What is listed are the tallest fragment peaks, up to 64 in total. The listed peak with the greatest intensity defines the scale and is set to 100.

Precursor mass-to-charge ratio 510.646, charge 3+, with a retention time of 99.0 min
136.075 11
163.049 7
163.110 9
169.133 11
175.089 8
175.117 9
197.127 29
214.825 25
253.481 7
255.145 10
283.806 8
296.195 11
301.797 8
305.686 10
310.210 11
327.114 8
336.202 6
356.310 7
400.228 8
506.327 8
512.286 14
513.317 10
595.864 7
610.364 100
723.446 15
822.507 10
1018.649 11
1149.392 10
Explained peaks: PV-CO internal at 169.133, a2 at 175.089, y1 at 175.117, PV internal at 197.127, y2-NH3 at 255.145, PVV internal at 296.195, y5++ at 305.686, PVL internal at 310.210, y3 at 400.228, PVLPV internal at 506.327, b5 at 512.286, y4 at 513.317, y5 at 610.364, y6 at 723.446, y7 at 822.507
Best match: MAPVLPVVLPLQPR
Chance of being right: 99%
Close rivals: none
Modified residues: none | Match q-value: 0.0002

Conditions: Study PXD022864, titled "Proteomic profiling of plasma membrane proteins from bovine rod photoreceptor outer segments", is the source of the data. Species in the dataset: Bos taurus and Mus musculus. Sample details: material: retina serial section; section number: 2. Peptides were produced with trypsin as the protease. These are HCD spectra acquired on Q Exactive HF.